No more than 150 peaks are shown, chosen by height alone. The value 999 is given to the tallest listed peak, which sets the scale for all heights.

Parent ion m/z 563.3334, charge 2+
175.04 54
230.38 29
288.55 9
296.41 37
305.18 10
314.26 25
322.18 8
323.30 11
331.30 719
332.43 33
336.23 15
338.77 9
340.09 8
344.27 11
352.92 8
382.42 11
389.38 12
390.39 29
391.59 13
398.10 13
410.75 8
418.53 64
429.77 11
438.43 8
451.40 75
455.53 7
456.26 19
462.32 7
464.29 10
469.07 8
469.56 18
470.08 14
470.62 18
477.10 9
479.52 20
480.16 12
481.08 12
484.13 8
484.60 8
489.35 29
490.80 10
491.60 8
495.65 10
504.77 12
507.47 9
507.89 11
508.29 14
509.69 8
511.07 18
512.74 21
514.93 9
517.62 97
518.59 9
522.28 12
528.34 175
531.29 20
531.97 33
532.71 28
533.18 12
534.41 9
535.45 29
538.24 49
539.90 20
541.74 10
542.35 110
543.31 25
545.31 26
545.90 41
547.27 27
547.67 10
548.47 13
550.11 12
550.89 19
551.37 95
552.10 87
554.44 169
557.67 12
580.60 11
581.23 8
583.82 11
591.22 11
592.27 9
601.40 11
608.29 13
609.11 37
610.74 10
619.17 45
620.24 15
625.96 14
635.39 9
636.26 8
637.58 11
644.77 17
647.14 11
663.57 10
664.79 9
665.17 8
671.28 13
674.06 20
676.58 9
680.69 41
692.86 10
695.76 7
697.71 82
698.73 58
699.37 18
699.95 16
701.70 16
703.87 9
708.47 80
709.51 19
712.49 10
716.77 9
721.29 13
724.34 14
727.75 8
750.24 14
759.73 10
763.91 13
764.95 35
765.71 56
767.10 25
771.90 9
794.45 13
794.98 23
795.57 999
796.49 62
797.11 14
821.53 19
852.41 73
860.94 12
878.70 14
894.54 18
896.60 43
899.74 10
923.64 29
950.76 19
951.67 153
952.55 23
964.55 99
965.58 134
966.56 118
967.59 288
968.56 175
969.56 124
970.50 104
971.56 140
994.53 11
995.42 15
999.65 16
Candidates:
1) [+304.2071]-LVYDGVR, probability 0.95
Calculated monoisotopic mass: 1124.6514 Da | Mass error: +0.7 ppm | Bonds covered: 4 of 6 | Protein's organism: Mus musculus | Order not shown by the fragments: Y3-D4, G5-V6
Marked peaks: 314.26: y3-NH3+, 331.30: y3+, 390.39: a1+, 418.53: b1+, 517.62: b2+, 518.59: b2+ isotope, 554.44: prec-H2O++, 708.47: y6+, 709.51: y6+ isotope, 795.57: b4+, 796.49: b4+ isotope, 923.64: a6+, 951.67: b6+, 952.55: b6+ isotope

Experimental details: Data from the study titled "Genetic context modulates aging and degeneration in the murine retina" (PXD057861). The analysed material came from Mus musculus. Experimental condition: material: retina; mixed conditions: nine mouse strains at 4, 12 and 18 months, both sexes, plus pooled carrier channel. Protease used: trypsin. Mass spectrometer Orbitrap Eclipse, fragmentation CID. The fragment scans are low resolution (about ±0.5 m/z).